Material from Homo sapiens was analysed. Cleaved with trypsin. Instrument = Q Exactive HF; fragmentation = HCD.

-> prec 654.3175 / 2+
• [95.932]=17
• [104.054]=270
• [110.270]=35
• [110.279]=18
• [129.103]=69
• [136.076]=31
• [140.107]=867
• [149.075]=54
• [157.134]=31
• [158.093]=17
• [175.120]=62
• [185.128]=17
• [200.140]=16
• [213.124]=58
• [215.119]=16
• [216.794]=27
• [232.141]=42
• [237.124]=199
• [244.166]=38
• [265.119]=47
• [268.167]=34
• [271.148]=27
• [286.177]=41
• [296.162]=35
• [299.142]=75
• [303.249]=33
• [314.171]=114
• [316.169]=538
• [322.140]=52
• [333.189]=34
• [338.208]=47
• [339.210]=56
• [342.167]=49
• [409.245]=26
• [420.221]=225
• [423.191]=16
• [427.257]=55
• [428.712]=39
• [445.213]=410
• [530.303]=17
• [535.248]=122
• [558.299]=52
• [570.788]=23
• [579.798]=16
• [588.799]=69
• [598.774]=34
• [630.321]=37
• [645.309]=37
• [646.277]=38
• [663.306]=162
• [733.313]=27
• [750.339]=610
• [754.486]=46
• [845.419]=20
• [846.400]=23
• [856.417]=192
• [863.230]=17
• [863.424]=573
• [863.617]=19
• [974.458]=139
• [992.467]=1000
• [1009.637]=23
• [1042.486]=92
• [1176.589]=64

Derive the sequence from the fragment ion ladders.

Precursor m/z = 654.3175, charge = 2+, neutral mass = 1306.620 Da.

y ions read from the C-terminal end; the starting point is water plus a proton (19.018):
y1 175.120: +156.102 = R
y2 232.141: +57.021 = G
y3 333.189: +101.048 = T
y4 420.221: +87.032 = S
y5 535.248: +115.027 = D
y6 663.306: +128.058 = Q
y7 750.339: +87.033 = S
y8 863.424: +113.085 = L/I
y9 992.467: +129.043 = E
y(n) 1176.589: +184.122 = a gap consistent with A + L/I
Subtracting the last y ion from MH+: 131.04 = M

With a proton (1.007) as the starting point, the b ladder from the N-terminus reads:
b(n) 316.169: +315.162 = a gap, not read here
b(n) 445.213: +129.044 = E
b(n) 558.299: +113.086 = L/I

Sequence with mass gaps: M[184.122 Da]ELSQDSTGR. Any L could be I.

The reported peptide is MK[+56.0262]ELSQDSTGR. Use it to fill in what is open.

184.122: K[+56.0262], 184.121 by calculation
Whole peptide: calculated 1306.619 Da, measured 1306.620.

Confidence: probable
What each peak is: 992.47 is y9; 750.34 is y7; 863.42 is y8; 316.17 is b2; 445.21 is b3; 104.05 is imm(M); 420.22 is y4; 663.31 is y6; 974.46 is y9-18; 535.25 is y5; 314.17 is internal-K[+56.0262]E; 299.14 is b2-17; 588.80 is y10(2+); 1176.59 is y10; 175.12 is y1; 427.26 is internal-K[+56.0262]EL; 558.30 is b4; 232.14 is y2; 286.18 is internal-K[+56.0262]E-28; 646.28 is y6-17; 645.31 is parent-18(2+); 296.16 is internal-K[+56.0262]E-18; 333.19 is y3; 733.31 is y7-17; 409.25 is internal-K[+56.0262]EL-18; 846.40 is y8-17; 845.42 is y8-18; 530.30 is a4; 158.09 is y1-17; 579.80 is y10-18(2+)